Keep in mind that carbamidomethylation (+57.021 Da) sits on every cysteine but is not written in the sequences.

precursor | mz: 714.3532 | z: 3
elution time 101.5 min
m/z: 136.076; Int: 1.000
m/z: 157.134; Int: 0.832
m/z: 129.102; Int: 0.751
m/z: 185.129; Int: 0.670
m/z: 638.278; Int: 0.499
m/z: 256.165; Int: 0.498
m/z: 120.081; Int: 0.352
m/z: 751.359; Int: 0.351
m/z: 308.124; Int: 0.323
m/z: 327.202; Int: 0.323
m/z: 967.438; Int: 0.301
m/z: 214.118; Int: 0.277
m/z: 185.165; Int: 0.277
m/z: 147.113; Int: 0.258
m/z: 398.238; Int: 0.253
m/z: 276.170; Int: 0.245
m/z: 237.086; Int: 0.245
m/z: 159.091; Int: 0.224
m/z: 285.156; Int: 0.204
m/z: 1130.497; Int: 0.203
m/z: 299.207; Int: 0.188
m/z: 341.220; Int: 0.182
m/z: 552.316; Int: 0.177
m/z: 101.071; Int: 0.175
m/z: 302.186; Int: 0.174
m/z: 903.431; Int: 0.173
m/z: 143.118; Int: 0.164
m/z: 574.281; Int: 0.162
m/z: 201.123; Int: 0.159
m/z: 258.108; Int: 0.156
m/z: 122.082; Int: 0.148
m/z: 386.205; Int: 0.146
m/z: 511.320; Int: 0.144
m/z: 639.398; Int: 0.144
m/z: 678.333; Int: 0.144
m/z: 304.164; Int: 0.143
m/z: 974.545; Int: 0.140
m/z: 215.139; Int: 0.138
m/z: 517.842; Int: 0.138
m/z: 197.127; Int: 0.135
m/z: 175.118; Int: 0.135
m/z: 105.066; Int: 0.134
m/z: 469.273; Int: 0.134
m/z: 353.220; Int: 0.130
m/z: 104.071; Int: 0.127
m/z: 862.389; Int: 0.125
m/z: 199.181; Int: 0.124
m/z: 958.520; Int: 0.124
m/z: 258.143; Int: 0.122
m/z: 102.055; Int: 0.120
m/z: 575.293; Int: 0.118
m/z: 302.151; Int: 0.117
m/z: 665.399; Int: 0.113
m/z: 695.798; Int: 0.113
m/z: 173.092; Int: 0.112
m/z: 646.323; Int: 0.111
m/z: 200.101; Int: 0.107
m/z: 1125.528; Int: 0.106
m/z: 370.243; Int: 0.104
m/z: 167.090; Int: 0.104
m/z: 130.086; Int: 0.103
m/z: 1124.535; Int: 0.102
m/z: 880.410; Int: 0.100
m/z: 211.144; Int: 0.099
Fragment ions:
y1: 147.113
y5: 638.278
y6: 751.359
y7: 880.410
y8: 967.438
y9: 1130.497
b2: 185.129
b3: 256.165
b4: 327.202
b5: 398.238
b6: 511.320
y1-18: 129.102
y1-17: 130.086
y2-17: 258.143
y3-18: 386.205
y5-64: 574.281
y7-18: 862.389
b8-18: 665.399
a2: 157.134
a4: 299.207
a5: 370.243
AT internal: 173.092
AQ internal: 200.101
IS internal: 201.123
AAA internal: 214.118
QE internal: 258.108
imm Q: 101.071
imm E: 102.055
imm Y: 136.076
Peptide call: ALAAALATAQEYSEISM[Oxidation]EQK
Confidence in the match: 99%
Mods: oxidation on M17; Calculated monoisotopic mass: 2140.0358 Da; Backbone bonds with an ion: 11 of 19; Neutral mass: 2140.038 Da; Residues whose order the peaks leave open: A1-L2, A7-E11, S16-Q19

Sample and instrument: Biological source: Homo sapiens. Recorded for this sample: material: CD4+ T helper cells (TH0 culture); treatment: UV crosslinking; extract: oligo-dT RNA interactome capture eluate, RNase treated. Protein digestion was performed with trypsin. Acquisition: HCD on Q Exactive HF.